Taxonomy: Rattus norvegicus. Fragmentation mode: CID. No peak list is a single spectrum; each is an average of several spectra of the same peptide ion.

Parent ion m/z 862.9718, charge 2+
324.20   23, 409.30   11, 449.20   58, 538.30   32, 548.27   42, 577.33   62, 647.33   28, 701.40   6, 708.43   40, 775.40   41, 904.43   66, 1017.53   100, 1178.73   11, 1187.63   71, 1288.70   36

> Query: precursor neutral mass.
A neutral mass of 1723.929 Da follows from (m/z − 1.00728) × 2.

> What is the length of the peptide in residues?
Residue count: 15.

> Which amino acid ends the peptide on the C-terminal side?
That is arginine (R).

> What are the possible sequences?
Q[-17.0265]IVLTGILEQVVNC[+57.0215]R [0.99]

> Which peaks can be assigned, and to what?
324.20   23 b3, 409.30   11 unknown, 449.20   58 y3, 538.30   32 unknown, 548.27   42 y4, 577.33   62 b6-H2O, 647.33   28 y5, 701.40   6 y12++, 708.43   40 b7, 775.40   41 y6, 904.43   66 y7, 1017.53   100 y8, 1178.73   11 unknown, 1187.63   71 y10, 1288.70   36 y11

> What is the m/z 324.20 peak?
m/z: 324.20 | Ion: b3 | Description: the first 3 residues (QIV), charge 1+